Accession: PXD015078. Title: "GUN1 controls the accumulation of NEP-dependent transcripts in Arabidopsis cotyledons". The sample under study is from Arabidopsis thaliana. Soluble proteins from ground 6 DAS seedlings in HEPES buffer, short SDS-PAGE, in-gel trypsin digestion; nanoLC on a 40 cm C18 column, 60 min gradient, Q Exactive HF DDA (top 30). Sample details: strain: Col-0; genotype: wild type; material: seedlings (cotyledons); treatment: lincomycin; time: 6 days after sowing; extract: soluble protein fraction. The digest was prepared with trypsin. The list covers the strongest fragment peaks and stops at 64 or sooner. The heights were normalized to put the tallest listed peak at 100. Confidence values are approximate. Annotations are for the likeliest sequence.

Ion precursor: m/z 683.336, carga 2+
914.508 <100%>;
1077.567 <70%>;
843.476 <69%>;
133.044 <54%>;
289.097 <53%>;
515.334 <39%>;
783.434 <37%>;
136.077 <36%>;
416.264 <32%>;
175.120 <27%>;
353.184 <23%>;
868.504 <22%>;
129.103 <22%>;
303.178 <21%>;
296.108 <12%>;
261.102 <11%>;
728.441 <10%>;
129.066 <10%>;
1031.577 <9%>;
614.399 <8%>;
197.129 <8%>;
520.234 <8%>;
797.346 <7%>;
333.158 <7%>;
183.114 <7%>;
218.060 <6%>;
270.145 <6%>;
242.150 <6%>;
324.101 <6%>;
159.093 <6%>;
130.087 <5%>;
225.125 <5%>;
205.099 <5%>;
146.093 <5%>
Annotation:
- y_1, 175.120
- y_2, 303.178
- y_3, 416.264
- y_4, 515.334
- y_5, 614.399
- y_6, 728.441
- y_7, 843.476
- y_8, 914.508
- y_9, 1077.567
- b_2, 129.066
- b_3, 289.097
- a_3, 261.102
- int(GC(+57.02)), 218.060
- int(IQ), 242.150
- int(C(+57.02)Y-CO), 296.108
- int(C(+57.02)Y), 324.101
- imm. C(cam), 133.044
- imm. Y, 136.077
Hits:
#1 AGC(+57.02)YAS(+27.99)NVVIQR (90%)
PTMs: carbamidomethylation on C3 and formylation on S6
Molecular formula: C57H92N18O19S
Monoisotopic mass: 1364.6507 Da
Intensity explained: 76%
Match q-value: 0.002